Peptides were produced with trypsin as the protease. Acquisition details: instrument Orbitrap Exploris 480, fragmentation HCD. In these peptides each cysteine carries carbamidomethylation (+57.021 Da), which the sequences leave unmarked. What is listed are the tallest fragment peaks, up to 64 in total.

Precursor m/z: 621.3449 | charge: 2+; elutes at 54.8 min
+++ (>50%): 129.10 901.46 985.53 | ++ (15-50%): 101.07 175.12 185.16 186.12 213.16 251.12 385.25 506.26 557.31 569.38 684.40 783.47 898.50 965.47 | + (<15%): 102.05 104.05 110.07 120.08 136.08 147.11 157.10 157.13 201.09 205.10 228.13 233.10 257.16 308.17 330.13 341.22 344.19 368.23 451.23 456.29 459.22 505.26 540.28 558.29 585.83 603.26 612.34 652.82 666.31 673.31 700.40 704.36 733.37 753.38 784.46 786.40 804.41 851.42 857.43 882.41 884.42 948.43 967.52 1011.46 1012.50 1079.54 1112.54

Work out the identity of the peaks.
101.07 a2 | 175.12 y1 | 186.12 int(GK) | 257.16 b3 | 330.13 int(DVD) | 344.19 b4 | 368.23 y3-NH3 | 385.25 y3 | 456.29 y4 | 459.22 b5 | 540.28 b6-H2O | 557.31 y10++ | 558.29 b6 | 569.38 y5 | 585.83 y11++ | 612.34 parent-H2O++ | 673.31 b7 | 684.40 y6 | 783.47 y7 | 786.40 b8 | 857.43 b9 | 898.50 y8 | 967.52 y9-H2O | 985.53 y9

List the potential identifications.
AGKSDVDLAPLR
Estimated confidence: 0.99
Other candidates: none found

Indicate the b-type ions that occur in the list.
b3, b4, b5, b6, b7, b8 and b9.